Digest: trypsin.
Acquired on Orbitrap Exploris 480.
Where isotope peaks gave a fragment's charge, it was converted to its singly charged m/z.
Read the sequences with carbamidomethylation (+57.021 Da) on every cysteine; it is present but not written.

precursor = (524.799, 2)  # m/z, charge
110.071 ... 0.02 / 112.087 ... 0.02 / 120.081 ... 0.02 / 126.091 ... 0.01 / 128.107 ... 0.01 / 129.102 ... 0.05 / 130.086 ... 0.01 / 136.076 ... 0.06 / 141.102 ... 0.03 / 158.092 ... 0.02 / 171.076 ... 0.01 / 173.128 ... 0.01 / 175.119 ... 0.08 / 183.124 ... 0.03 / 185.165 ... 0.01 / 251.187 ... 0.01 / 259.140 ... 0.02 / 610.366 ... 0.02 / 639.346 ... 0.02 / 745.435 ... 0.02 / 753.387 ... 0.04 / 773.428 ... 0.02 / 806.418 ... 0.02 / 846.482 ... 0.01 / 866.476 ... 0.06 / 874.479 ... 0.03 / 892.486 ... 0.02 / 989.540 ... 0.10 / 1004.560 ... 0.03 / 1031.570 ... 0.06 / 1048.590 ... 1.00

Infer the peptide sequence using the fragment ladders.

A precursor at m/z 524.799 with charge 2+ means a neutral mass of 1047.583 Da.

y series from the C-terminal end, starting value H2O + H+ (19.018):
y1 175.119: +156.101 = R
y(n) 639.346: +464.227 = residues left unassigned
y(n) 753.387: +114.041 = N
y(n) 866.476: +113.089 = L/I
From the last y ion to the intact peptide (MH+): 182.11 = R with the terminal +26.02

The b ions, taken from the N-terminus, build up from a proton (1.007):
b1 183.124: +182.117 = R with the terminal +26.02
b(n) 610.366: +427.242 = residues left unassigned
b(n) 773.428: +163.062 = Y
b(n) 874.479: +101.051 = T
Delta (MH+ - H2O - last b): 156.10 = R

The complement of y 639.346 lies 200.11 from b 610.366: a mass that would fit L/I + S, or T + V

Together the steps give [Delta:H(2)C(2)]-RLN[gap 200.11]YTR, with each open stretch written as its mass. Each L may be isoleucine.

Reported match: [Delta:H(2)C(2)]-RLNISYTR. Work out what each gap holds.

The gap of 200.11 is IS, calculated 200.116.
The peptide's calculated mass is 1047.583 Da.

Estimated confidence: 0.85
Peak labels: y1 (175.119), y5 (639.346), y6 (753.387), y7 (866.476), b1 (183.124), b5 (610.366), b6 (773.428), b7 (874.479), y1-NH3 (158.092), y2-NH3 (259.140), a6 (745.435), a7 (846.482), precursor (1048.590), Imm-R-NH3 (112.087), Imm-Y (136.076)